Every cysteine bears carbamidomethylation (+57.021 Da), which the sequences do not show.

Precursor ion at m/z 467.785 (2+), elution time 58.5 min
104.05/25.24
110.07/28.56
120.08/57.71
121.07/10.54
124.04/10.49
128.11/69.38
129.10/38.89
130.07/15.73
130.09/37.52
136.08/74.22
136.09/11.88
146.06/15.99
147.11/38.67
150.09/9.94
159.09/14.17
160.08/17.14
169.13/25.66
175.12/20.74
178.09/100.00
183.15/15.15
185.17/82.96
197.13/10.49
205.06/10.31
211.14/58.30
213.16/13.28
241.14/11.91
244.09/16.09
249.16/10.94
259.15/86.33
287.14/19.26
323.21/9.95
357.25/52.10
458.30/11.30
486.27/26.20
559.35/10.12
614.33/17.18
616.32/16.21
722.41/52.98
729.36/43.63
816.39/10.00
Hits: {"VIYTTPIK": "99%"}
Elemental formula: C45H75N9O12 | Bonds covered: 5 of 7 | Species: Bombyx mori | Measured neutral mass: 933.555 Da
Peak annotations: 129.10 = y1-H2O, 130.09 = y1-NH3, 136.08 = imm. Y, 147.11 = y1, 185.17 = a2, 213.16 = b2, 357.25 = y3, 458.30 = y4, 559.35 = y5, 722.41 = y6

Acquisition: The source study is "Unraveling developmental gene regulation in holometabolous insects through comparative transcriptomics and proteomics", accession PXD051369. Species: Bombyx mori. Conditions of this sample: material: whole animal; time: egg, freshly laid (white); stage: egg. Peptides were produced with trypsin as the protease. The spectra come from Orbitrap Exploris 480, and fragmentation was by HCD.